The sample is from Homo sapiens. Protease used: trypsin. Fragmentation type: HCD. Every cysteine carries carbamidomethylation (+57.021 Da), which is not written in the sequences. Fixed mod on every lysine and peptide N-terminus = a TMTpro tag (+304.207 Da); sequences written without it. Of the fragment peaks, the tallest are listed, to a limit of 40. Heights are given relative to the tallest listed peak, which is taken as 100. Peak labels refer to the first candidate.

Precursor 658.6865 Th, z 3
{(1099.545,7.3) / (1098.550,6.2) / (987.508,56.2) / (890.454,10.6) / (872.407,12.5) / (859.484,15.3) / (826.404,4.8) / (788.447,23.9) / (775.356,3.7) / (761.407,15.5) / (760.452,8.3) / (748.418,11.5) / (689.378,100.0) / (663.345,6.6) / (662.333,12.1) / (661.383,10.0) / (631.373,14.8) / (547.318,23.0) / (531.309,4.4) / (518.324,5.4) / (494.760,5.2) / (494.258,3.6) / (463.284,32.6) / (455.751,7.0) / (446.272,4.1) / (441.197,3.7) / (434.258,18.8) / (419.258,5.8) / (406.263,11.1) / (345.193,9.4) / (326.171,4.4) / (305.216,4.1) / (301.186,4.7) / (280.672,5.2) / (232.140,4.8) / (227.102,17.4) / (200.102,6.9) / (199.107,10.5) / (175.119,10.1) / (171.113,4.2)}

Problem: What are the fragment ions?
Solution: 689.378 (b4); 987.508 (y9); 463.284 (b2); 788.447 (b5); 547.318 (y5); 227.102 (internal PE); 761.407 (y7); 859.484 (b6); 406.263 (b1); 890.454 (y8); 199.107 (internal PE-CO); 175.119 (y1); 661.383 (a4); 760.452 (a5); 1099.545 (y10-NH3 iso1); 200.102 (internal AQ); 1098.550 (y10-NH3); 232.140 (y2); 326.171 (internal PEV); 171.113 (internal VA); 305.216 (cleaved tag); 446.272 (y4); 441.197 (internal PEVD); 494.258 (y9^2+)

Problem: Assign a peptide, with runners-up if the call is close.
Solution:
1. TGPEVAQPEVDTTLGR (99%)

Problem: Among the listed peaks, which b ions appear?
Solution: b1, b2, b4, b5 and b6.

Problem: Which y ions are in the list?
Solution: y1, y2, y4, y5, y7, y8 and y9.